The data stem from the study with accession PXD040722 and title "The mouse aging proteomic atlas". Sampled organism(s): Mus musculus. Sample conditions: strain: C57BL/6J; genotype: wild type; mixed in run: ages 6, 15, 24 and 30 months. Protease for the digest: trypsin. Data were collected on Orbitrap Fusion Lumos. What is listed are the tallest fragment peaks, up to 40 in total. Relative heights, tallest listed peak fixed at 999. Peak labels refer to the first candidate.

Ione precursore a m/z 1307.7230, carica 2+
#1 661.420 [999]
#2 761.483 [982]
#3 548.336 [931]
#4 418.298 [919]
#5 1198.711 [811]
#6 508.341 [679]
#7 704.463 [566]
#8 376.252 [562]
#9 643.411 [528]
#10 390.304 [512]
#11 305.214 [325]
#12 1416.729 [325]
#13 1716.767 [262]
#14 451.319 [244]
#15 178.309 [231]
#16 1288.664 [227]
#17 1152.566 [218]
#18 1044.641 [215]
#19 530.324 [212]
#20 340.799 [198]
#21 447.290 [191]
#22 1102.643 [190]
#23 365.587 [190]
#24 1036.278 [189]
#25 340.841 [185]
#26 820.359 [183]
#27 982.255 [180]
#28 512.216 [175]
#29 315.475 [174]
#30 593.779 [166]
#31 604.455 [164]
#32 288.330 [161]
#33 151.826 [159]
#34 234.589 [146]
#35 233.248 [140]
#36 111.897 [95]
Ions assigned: y1 at 451.319; y2 at 508.341; y4 at 704.463; y5 at 761.483; y8 at 1044.641; y10 at 1198.711; b1 at 376.252; b2 at 447.290; b3 at 548.336; b4 at 661.420; b10 at 1288.664; b11 at 1416.729; b3-H2O at 530.324; b4-H2O at 643.411; intact tag at 305.214
Candidates, best first:
  (tmtpro)-AATLPNTEGEQPGPSVGPVGK(tmtpro): 99%
Modifications: a TMTpro tag on the N-terminus and a TMTpro tag on K21
Formula: C102[13C]14H190N26[15N]4O37
Precursor error: +2.1 ppm
Source protein: Nitric oxide synthase-interacting protein (Nosip, Q9D6T0)
Protein positions: 133-153
Taxon: Mus musculus
Precursor neutral mass: 2613.431 Da